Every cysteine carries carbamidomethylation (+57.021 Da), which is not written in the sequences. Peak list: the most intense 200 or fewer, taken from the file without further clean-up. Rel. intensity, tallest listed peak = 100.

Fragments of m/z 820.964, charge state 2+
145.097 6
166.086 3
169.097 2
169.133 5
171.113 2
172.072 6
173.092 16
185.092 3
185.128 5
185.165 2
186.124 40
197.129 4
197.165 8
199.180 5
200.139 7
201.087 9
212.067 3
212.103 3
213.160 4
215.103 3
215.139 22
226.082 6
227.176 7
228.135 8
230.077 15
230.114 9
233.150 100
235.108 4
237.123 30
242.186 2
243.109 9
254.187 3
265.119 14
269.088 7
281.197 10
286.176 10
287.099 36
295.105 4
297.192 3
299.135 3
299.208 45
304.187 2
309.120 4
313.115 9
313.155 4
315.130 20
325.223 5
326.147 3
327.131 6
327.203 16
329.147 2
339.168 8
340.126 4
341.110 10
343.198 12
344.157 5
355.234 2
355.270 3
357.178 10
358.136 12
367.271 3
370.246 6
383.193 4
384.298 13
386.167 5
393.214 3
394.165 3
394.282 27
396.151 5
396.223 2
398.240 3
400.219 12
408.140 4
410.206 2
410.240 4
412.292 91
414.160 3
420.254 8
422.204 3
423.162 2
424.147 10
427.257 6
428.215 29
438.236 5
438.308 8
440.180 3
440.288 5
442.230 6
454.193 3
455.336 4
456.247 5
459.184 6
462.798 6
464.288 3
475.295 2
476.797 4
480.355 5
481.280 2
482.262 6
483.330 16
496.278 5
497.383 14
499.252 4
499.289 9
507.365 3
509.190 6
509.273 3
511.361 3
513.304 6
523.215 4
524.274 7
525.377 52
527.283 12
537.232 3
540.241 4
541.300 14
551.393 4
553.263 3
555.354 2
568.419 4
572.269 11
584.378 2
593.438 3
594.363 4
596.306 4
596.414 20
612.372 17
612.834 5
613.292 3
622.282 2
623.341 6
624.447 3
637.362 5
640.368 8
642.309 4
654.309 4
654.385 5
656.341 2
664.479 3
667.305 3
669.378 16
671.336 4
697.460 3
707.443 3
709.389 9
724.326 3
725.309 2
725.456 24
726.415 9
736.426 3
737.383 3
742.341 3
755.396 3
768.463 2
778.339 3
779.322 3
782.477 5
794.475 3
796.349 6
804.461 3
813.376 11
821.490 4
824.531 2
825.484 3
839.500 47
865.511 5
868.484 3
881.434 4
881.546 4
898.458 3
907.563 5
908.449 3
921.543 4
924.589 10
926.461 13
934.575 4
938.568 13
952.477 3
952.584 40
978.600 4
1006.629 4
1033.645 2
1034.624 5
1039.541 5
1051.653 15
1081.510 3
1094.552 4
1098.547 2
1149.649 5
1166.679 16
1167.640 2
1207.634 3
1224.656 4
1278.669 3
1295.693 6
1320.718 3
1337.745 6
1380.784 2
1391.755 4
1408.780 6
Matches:
- IGKIIAENLVDNGATL (secure)
Monoisotopic mass: 1639.9145 Da | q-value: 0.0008 | Precursor neutral mass: 1639.913 Da | Residues whose order the peaks leave open: I1-G2, N12-G13, T15-L16
Annotation: int AT-CO (145.097), b2 (171.113), int NG (172.072), int AT (173.092), int IA (185.128), int LV-CO (185.165), int GK (186.124), int II-CO (199.180), int NL-CO (200.139), int AE (201.087), int GAT-H2O (212.103), int LV (213.160), int VD (215.103), y2-H2O (215.139), int II (227.176), int NL (228.135), int DN (230.077), int GAT (230.114), y2 (233.150), int KI (242.186), int NGA (243.109), b3-H2O (281.197), y3-H2O (286.176), int DNG (287.099), b3 (299.208), y3 (304.187), int AEN (315.130), int NLV (327.203), int VDN (329.147), int ENL-H2O (339.168), y4-H2O (343.198), int NGAT (344.157), int KII (355.270), int ENL (357.178), int DNGA (358.136), a4 (384.298), int VDNG (386.167), b4-H2O (394.282), b4 (412.292), b8++ (420.254), int IIAE (427.257), int IAEN (428.215), int NLVD (442.230), int ENLV (456.247), b9++ (476.797), a5 (497.383), b5-H2O (507.365), b5 (525.377), a6 (568.419), y6-H2O (572.269), b6 (596.414), b13++ (669.378), y7-H2O (671.336), a7 (697.460), b7-H2O (707.443), b7 (725.456), b8 (839.500), y9-H2O (898.458), a9 (924.589), b9-H2O (934.575), b9 (952.584), b10-H2O (1033.645), b10-NH3 (1034.624), b10 (1051.653), y11-H2O (1098.547), b11-NH3 (1149.649), b11 (1166.679), b13-NH3 (1320.718), b13 (1337.745), a14 (1380.784), b14-NH3 (1391.755), b14 (1408.780)

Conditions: Organism of origin: Caenorhabditis elegans. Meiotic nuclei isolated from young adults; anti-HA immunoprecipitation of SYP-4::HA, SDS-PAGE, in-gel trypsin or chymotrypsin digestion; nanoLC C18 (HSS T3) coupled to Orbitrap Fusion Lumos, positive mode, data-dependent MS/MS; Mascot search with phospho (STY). Conditions of this sample: strain: syp-4::ha(ie29); gfp::cosa-1(meIs8); genotype: HA-tagged SYP-4, GFP-tagged COSA-1; material: meiotic nuclei from germline; time: young adult (48 hours after L1); medium: peptone-enriched nematode growth medium with E. coli OP50; treatment: bait: anti-HA antibody (SYP-4::HA); extract: anti-HA immunoprecipitation, in-gel digestion. Proteins were digested with chymotrypsin.